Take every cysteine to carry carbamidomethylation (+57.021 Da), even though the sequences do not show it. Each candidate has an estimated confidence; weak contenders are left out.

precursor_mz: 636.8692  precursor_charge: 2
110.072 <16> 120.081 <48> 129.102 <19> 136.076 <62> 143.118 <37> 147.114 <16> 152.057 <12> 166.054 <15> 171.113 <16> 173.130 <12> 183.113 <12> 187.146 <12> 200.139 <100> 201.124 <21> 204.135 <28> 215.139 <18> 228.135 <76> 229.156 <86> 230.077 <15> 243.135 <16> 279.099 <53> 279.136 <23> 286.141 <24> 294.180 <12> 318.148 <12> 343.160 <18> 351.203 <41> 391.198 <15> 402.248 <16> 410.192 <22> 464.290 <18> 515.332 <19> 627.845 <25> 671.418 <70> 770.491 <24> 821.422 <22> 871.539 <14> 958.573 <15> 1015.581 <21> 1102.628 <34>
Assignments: y4 at 402.248, y5 +I at 515.332, y7 +GV at 671.418, y8 +V at 770.491, y9 +T at 871.539, y10 +S at 958.573, y11 +G at 1015.581, y12 +S at 1102.628, b2 +GL at 171.113, a2 at 143.118, int(GLG) at 228.135
Peptide call: GLSGSTVGVIGLGR [secure]
Modifications: none
Chemical formula: C54H97N17O18
Calculated mass: 1271.7197 Da
Error: +3.2 ppm
Share of listed intensity explained: 30%
Cleavages seen: 8 of 13
Protein's organism: Danio rerio
Residues whose order the peaks leave open: G1-L2, G8-V9, G11-R14

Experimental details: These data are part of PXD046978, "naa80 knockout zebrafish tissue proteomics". The biological source of the sample is Danio rerio. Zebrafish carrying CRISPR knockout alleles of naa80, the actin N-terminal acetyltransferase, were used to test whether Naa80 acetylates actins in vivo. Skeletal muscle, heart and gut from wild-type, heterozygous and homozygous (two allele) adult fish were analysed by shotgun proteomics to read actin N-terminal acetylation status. Recorded for this sample: material: gut; genotype: wild type. Enzyme: trypsin. Mass spectrometer: Orbitrap Exploris 480. Fragmentation method: HCD.